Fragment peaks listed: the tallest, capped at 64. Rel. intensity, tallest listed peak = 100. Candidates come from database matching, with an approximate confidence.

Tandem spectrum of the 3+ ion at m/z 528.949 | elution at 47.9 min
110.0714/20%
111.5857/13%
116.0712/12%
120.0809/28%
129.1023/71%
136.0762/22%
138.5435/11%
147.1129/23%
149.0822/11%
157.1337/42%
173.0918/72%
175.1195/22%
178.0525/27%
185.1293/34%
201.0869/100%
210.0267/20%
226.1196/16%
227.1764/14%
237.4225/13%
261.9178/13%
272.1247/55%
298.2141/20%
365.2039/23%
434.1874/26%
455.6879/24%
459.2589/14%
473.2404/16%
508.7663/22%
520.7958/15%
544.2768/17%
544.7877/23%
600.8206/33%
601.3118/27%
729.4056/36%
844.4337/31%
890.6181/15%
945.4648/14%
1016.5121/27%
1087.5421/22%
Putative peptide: AEAILAATN(+0.98)NRPTNK (0.98)
Modifications: deamidation on N9
Formula: C66H113N21O24
Explained intensity: 66%
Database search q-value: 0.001
Precursor neutral mass: 1583.825 Da
Residues the ladder does not order: A1-E2, N10-R11, P12-N14
Fragment matches:
| m/z | ion |
|---|---|
| 201.0869 | b2 |
| 173.0918 | a2 |
| 129.1023 | y1-H2O |
| 272.1247 | b3 |
| 157.1337 | int(AI-CO) |
| 729.4056 | y6 |
| 185.1293 | int(AI) |
| 600.8206 | y11²⁺ |
| 844.4337 | y7 |
| 1016.5121 | y9 |
| 147.1129 | y1 |
| 365.2039 | y6²⁺ |
| 508.7663 | y9²⁺ |
| 1087.5421 | y10 |
| 298.2141 | int(AIL) |
| 544.2768 | y10²⁺ |
| 473.2404 | y8²⁺ |
| 459.2589 | y4 |
| 945.4648 | y8 |
| 227.1764 | int(IL) |

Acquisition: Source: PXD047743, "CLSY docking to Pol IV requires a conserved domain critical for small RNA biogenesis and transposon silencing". The biological source of the sample is Arabidopsis thaliana. Flower tissue immunoprecipitation, methanol/ammonium acetate precipitation, reduction, alkylation, trypsin digestion; Easy-nanoLC-1000 coupled to Q-Exactive Plus, data-dependent acquisition, 160 min gradient. Sample conditions: material: flowers, immunoprecipitated. The proteins underwent trypsin digestion.